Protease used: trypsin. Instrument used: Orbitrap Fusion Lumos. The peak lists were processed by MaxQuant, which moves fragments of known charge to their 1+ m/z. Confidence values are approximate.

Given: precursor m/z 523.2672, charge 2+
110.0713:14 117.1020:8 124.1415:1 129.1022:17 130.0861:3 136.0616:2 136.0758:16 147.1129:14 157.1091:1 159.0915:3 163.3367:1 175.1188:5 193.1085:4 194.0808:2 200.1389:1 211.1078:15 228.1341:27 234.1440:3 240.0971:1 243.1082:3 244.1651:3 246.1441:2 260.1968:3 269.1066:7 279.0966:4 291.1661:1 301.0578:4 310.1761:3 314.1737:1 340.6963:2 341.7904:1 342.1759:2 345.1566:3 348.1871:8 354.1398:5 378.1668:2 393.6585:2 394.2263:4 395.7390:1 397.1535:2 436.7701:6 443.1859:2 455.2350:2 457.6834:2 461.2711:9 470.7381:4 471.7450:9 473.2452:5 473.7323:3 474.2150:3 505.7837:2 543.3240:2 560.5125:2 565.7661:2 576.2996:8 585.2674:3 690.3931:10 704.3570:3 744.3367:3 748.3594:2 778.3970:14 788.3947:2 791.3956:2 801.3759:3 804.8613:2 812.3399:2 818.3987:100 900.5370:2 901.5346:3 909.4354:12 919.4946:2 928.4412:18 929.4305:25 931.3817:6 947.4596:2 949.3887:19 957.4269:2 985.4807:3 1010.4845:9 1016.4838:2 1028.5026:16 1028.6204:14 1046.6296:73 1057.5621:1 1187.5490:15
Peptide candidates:
1. VQNQDLGSGK (prob. 0.99)
Precursor error: -0.1 ppm; Matched intensity: 41%; Bond coverage: 8 of 9; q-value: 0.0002; Measured neutral mass: 1044.520 Da
Ions assigned:
y1-H2O 129.1022
y1-NH3 130.0861
y1 147.1129
a2 200.1389
b2-NH3 211.1078
b2 228.1341
y3 291.1661
b3 342.1759
y4 348.1871
y5 461.2711
y9++ 473.7323
y6 576.2996
b5 585.2674
y7 704.3570
y8-NH3 801.3759
y8 818.3987
y9-H2O 928.4412
y9-NH3 929.4305